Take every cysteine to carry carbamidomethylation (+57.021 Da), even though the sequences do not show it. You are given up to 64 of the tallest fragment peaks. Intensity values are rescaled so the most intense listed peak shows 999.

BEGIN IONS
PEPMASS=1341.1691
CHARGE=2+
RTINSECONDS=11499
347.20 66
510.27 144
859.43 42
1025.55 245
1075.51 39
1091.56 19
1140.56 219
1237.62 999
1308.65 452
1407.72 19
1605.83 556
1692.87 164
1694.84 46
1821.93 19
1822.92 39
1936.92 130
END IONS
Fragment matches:
- 347.20: y3
- 510.27: y4
- 859.43: b8
- 1075.51: b10
Candidate: ILTDSTLDESPTVAPNGTM[Oxidation]VIYATR
Estimated probability: 60%
Other contenders: none

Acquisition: The sample under study is from Pseudomonas putida KT2440. The sample: strain: PaW85 (KT2440 isogenic); material: whole cells; genotype: truA deletion; medium: M9 glucose + casamino acids; time: mid-log phase. Protein cleavage by trypsin. MS/MS acquired on LTQ Orbitrap XL.